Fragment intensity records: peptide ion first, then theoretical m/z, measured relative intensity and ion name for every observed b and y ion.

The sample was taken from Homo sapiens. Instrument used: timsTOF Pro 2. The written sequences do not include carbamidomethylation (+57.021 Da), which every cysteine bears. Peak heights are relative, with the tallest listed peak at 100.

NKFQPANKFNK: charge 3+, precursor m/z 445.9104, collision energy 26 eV
243.145  19 b2+;
390.214  100 b3+;
408.224  40 y3+;
518.272  16 b4+;
547.293  18 y9++;
650.362  68 y5+;
721.399  79 y6+

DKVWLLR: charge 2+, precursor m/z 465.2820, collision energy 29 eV
244.129  6 b2+;
288.203  25 y2+;
343.198  18 b3+;
401.287  17 y3+;
587.366  100 y4+;
686.435  67 y5+

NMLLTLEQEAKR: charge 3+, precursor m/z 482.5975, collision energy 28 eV
359.175  11 b3+;
374.251  33 y3+;
380.701  77 y6++;
437.243  58 y7++;
487.767  100 y8++;
503.294  10 y4+;
544.309  51 y9++;
600.851  42 y10++;
631.352  22 y5+;
760.395  55 y6+;
873.479  88 y7+;
974.527  53 y8+;
1087.611  23 y9+

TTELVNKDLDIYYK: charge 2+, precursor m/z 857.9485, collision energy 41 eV
310.176  61 y2+;
332.145  61 b3+;
445.229  100 b4+;
473.239  19 y3+;
544.298  16 b5+;
586.324  40 y4+;
814.435  31 y6+;
901.463  57 b8+;
929.461  41 y7+;
1057.556  44 y8+;
1129.573  39 b10+;
1171.599  17 y9+;
1242.658  19 b11+;
1270.668  71 y10+;
1383.752  14 y11+;
1405.721  19 b12+

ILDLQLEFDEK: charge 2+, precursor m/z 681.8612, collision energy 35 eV
227.175  23 b2+;
276.155  18 y2+;
342.202  100 b3+;
391.182  47 y3+;
455.286  64 b4+;
538.251  51 y4+;
583.345  54 b5+;
667.293  68 y5+;
696.429  10 b6+;
780.377  30 y6+;
825.472  29 b7+;
908.436  32 y7+;
1021.520  11 y8+;
1136.547  23 y9+;
1249.631  79 y10+

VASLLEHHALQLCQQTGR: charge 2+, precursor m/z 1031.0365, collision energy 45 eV
371.229  100 b4+;
484.313  24 b5+;
887.473  56 b8+;
958.510  69 b9+;
1103.563  24 y9+;
1174.600  49 y10+;
1311.659  58 y11+;
1448.718  76 y12+;
1577.760  22 y13+

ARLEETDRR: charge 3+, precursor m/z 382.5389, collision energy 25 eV
228.146  29 b2+;
274.151  63 y4++;
331.220  7 y2+;
338.672  17 y5++;
341.230  34 b3+;
403.194  63 y6++;
446.247  16 y3+;
459.736  100 y7++;
470.272  54 b4+;
486.249  20 b8++;
547.295  35 y4+;
599.315  53 b5+;
700.362  14 b6+;
805.380  14 y6+;
815.389  15 b7+

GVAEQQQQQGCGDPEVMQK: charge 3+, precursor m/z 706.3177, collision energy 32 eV
228.134  100 b3+;
275.171  44 y2+;
357.177  46 b4+;
366.191  80 y6++;
406.212  52 y3+;
423.705  27 y7++;
485.235  12 b5+;
505.280  75 y4+;
532.231  29 y9++;
560.742  24 y10++;
613.294  57 b6+;
634.323  56 y5+;
688.800  11 y12++;
731.376  72 y6+;
741.353  39 b7+;
752.830  9 y13++;
846.403  37 y7+;
869.411  9 b8+;
903.424  53 y8+;
997.470  10 b9+;
1063.455  19 y9+;
1120.476  82 y10+;
1248.535  9 y11+;
1376.593  9 y12+;
1386.570  9 b13+

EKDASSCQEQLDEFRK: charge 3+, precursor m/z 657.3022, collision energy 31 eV
258.145  58 b2+;
404.222  43 y6++;
468.251  46 y7++;
579.325  28 y4+;
582.235  100 b10++;
618.273  27 b6+;
694.352  27 y5+;
720.333  58 y11++;
807.436  67 y6+;
856.881  38 y14++;
935.495  67 y7+;
1064.537  10 y8+;
1192.596  23 y9+